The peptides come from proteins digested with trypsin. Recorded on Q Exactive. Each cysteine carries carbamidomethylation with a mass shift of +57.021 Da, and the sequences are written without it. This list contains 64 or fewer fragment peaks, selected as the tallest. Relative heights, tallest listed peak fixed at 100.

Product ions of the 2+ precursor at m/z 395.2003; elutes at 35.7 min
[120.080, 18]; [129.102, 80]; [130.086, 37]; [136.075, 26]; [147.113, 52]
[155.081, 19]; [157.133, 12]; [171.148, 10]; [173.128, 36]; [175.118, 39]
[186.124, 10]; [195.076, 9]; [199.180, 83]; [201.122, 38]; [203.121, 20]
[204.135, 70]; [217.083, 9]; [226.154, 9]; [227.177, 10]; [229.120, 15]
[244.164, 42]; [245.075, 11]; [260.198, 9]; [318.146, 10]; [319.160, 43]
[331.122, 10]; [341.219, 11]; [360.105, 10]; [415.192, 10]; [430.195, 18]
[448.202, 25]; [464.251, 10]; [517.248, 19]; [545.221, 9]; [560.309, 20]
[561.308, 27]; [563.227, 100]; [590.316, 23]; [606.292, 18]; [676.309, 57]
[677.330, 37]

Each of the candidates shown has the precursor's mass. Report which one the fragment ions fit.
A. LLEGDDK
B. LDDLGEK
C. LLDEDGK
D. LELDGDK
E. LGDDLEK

(C)
b and y ions that find a matching peak: 4 for A, 3 for B, 7 for C, 3 for D and 2 for E.

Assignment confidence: firm, 99%
Ions assigned: 147.113 is y1, 204.135 is y2, 319.160 is y3, 448.202 is y4, 563.227 is y5, 676.309 is y6, 227.177 is b2, 129.102 is y1-H2O, 130.086 is y1-NH3, 186.124 is y2-H2O, 430.195 is y4-H2O, 545.221 is y5-H2O, 199.180 is a2, 201.122 is LD-CO internal, 217.083 is DE-CO internal, 229.120 is LD internal, 245.075 is DE internal, 360.105 is DED internal